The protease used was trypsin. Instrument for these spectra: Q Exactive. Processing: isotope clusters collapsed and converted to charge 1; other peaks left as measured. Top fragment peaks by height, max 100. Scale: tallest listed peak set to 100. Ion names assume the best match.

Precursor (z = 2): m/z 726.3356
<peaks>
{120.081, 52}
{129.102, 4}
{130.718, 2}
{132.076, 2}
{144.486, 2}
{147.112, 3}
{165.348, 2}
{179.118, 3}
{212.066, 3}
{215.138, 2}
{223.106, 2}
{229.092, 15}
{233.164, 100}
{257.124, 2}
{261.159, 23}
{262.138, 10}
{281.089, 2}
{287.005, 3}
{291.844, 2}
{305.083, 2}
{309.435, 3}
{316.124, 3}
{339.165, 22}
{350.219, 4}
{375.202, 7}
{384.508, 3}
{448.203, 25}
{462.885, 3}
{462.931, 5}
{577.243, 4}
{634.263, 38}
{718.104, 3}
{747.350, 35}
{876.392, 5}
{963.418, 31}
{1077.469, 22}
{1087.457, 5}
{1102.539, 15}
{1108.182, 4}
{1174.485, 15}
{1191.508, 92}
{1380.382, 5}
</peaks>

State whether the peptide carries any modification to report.
None to report.

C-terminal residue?
The residue is lysine (K).

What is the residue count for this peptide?
13 residues in total.

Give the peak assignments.
- y1 +K, 147.112
- y2 +D, 262.138
- y4 +GE, 448.203
- y5 +E, 577.243
- y6 +G, 634.263
- y7 +L, 747.350
- y8 +E, 876.392
- y9 +S, 963.418
- y10 +N, 1077.469
- y11 +N, 1191.508
- b2 +FI, 261.159
- b3 +N, 375.202
- y1-H2O, 129.102
- y11-NH3, 1174.485
- a2, 233.164
- internal NN, 229.092
- internal NNS, 316.124
- immonium F, 120.081

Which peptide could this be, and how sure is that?
  FINNSELGEGEDK: near certain, 99%

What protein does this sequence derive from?
At2g44720/F16B22.21 (At2g44710, Q8RWQ1), residues 451 to 463; it is shared, with other genes numbering 4.

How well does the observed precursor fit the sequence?
The calculated value is m/z 726.3361, and the resulting error is -0.7 ppm.